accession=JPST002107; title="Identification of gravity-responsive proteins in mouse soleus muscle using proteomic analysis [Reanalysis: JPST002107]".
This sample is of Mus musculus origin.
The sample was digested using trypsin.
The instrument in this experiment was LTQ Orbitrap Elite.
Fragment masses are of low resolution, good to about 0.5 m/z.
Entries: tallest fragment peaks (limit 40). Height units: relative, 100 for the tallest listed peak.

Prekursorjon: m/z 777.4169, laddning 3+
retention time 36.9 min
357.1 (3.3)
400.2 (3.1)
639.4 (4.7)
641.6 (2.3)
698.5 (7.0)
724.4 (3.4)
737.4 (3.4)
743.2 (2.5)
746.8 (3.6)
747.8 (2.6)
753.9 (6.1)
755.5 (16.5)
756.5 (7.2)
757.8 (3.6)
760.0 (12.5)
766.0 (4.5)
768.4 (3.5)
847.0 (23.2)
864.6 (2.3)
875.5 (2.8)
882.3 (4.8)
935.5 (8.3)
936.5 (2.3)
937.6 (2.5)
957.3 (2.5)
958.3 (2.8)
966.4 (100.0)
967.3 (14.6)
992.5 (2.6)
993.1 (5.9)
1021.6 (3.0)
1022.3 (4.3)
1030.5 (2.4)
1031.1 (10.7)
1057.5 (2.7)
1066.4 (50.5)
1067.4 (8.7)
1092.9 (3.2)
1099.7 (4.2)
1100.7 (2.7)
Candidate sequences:
1. AKAEPAAPQAPAKSQEPPVDLSK, probability 0.99
Mods: none
Chemical formula: C102H168N28O34
Calculated monoisotopic mass: 2329.2278 Da
Mass error: +0.5 ppm
Intensity explained: 62%
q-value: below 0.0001
Species: Mus musculus
Identified fragments:
mz,ion
755.5,y7
1099.7,y10
698.5,y13 2+
882.3,y17 2+
966.4,y19 2+
1066.4,y21 2+
400.2,b4
639.4,b7
864.6,b9
935.5,b10
992.5,b20 2+
1092.9,b22 2+
756.5,y7 isotope
936.5,b10 isotope
1100.7,y10 isotope